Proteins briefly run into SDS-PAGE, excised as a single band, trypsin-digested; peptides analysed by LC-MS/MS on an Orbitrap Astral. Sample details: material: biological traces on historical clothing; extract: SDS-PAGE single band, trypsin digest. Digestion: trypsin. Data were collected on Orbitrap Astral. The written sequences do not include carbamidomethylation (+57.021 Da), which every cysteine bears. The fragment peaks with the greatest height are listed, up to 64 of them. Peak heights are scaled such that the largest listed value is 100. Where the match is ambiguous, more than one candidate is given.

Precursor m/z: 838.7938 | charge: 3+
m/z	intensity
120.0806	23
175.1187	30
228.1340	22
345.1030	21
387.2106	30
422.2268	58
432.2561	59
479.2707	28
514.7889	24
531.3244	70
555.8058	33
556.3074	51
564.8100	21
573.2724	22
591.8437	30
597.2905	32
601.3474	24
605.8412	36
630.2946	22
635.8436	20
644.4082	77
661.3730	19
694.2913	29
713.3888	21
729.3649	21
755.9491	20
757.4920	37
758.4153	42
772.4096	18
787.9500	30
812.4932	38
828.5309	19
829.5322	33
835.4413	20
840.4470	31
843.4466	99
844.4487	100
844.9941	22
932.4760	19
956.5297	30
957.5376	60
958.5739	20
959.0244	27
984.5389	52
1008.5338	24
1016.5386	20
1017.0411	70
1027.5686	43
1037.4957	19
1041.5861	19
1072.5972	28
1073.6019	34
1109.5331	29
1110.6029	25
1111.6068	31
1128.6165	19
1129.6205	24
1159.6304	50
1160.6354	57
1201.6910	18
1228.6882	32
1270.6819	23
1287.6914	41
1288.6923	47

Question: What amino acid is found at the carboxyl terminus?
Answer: R, arginine.

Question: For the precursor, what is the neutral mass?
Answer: 2513.360 Da [(m/z − 1.00728) × 3].

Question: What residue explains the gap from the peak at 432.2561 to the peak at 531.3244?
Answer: Gap: 99.0683 | Match: valine (V) | Residue mass: 99.0684

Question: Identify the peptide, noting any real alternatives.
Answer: RPIYAGNAIATVQSDEAIIVGTVR 0.99

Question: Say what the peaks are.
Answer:
175.1187,y1
432.2561,y4
531.3244,y5
644.4082,y6
757.4920,y7
828.5309,y8
1072.5972,y10
1159.6304,y11
1287.6914,y12
601.3474,b5
772.4096,b7
843.4466,b8
422.2268,b8²⁺
956.5297,b9
1027.5686,b10
1128.6165,b11
564.8100,b11²⁺
1110.6029,b11-H2O
555.8058,b11-H2O²⁺
228.1340,VQ internal
844.4487,b8 M+1
1073.6019,y10 M+1
1111.6068,b11-H2O M+1
1129.6205,b11 M+1
1160.6354,y11 M+1
1288.6923,y12 M+1

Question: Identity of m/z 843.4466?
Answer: m/z 843.4466 is labelled b8, which refers to the first 8 residues (RPIYAGNA), charge 1+.